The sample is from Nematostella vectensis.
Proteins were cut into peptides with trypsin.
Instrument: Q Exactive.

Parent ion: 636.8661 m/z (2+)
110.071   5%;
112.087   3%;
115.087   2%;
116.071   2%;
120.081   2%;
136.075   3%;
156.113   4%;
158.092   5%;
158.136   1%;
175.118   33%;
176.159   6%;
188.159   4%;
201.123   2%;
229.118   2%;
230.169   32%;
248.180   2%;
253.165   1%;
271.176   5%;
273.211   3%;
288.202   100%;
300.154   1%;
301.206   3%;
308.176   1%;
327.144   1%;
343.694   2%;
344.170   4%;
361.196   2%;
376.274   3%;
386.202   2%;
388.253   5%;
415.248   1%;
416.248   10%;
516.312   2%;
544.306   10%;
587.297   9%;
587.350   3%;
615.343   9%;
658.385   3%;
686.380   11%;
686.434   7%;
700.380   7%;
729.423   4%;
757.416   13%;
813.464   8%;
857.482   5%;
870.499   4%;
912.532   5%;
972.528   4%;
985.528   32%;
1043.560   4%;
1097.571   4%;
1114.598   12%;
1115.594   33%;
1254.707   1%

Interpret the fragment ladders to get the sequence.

The precursor sits at m/z 636.8661 with charge 2+, so the neutral mass is 1271.718 Da.

y ions: C-terminus first, starting mass water plus a proton (19.018):
y1 175.118: +156.100 = R
y2 288.202: +113.084 = L/I
y4 516.312: +228.110 = a mass that would fit D + L/I, or E + V, or M + P
y5 587.350: +71.038 = A
y6 658.385: +71.035 = A
y7 729.423: +71.038 = A
y8 857.482: +128.059 = Q
The gap from the last y ion to the whole peptide (MH+) is 415.24, which corresponds to W with the terminal +229.16

The b-ion series, read from the N-terminus, with a start of 1.007 (one proton):
b1 416.248: +415.241 = W with the terminal +229.16
b2 544.306: +128.058 = Q
b3 615.343: +71.037 = A
b4 686.380: +71.037 = A
b5 757.416: +71.036 = A
b6 870.499: +113.083 = L/I
b7 985.528: +115.029 = D
Remainder from the last b ion to MH+ minus water: 269.19 = a mass that would fit L/I + R

The peptide matched here is (tmt)-WQAAALDIR; its mass is calculated as 1271.719 Da. Caveat: nothing in these steps tells L from I.

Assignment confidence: 99%
Matched peaks: y2 288.202, y1 175.118, whole tag 230.169, b7 985.528, b5 757.416, b4 686.380, b2 544.306, b1 416.248, b3 615.343, y1-NH3 158.092, y2-NH3 271.176, a1 388.253, y8 857.482, y7 729.423, b6 870.499, y6 658.385, y5 587.350, Imm-R-NH3 112.087, internal-LD-CO 201.123, y3-NH3 386.202, y4 516.312, internal-LD 229.118, internal-ALD 300.154